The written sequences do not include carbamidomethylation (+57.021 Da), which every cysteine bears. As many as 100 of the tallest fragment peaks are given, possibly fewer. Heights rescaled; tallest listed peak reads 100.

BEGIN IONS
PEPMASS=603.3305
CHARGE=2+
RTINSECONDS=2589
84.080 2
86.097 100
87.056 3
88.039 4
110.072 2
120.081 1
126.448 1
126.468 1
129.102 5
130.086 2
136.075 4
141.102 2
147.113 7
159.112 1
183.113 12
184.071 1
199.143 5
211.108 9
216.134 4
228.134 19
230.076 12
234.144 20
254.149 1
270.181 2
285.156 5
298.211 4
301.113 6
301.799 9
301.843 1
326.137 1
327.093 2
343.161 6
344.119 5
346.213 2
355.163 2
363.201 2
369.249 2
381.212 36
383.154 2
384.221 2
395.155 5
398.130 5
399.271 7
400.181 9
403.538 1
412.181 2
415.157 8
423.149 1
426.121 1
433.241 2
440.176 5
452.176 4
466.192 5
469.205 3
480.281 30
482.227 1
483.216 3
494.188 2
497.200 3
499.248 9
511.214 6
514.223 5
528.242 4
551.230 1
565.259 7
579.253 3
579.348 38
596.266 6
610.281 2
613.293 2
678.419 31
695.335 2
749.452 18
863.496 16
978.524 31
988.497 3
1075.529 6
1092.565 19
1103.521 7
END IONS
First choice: INDNAVVVFSK 99%
PTMs: none | Chemical formula: C54H88N14O17 | Error: +1.0 ppm | Explained intensity: 78% | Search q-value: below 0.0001 | Protein: Glutaredoxin domain-containing protein (SMACR_03922, A0A8S9A1F4) | Location: 100-110 | Measured neutral mass: 1204.646 Da
Peaks accounted for:
  84.080 imm K-NH3
  86.097 imm L/I
  87.056 imm N
  88.039 imm D
  120.081 imm F
  129.102 y1-H2O
  130.086 y1-NH3
  147.113 y1
  199.143 VV internal
  211.108 b2-NH3
  216.134 y2-H2O
  228.134 b2
  230.076 ND internal
  234.144 y2
  270.181 AVV internal
  285.156 NAV internal
  298.211 VVV internal
  301.113 DNA internal
  326.137 b3-NH3
  343.161 b3
  344.119 NDN internal
  346.213 VVF internal
  363.201 y3-H2O
  369.249 AVVV internal
  381.212 y3
  384.221 NAVV internal
  400.181 DNAV internal
  415.157 NDNA internal
  433.241 VVFS internal
  440.176 b4-NH3
  480.281 y4
  511.214 b5-NH3
  528.242 b5
  579.348 y5
  610.281 b6-NH3
  678.419 y6
  749.452 y7
  863.496 y8
  978.524 y9
  1092.565 y10

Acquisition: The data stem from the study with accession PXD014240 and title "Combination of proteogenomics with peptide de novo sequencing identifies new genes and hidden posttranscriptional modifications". The sample derives from Sordaria macrospora. Sample details: strain: R19027 (wild type); genotype: wild type; genome: PRJNA391581; material: mycelium; time: 7 days; medium: BMM liquid medium; method: trypsin digestion, pH 8. The enzyme used for digestion was trypsin.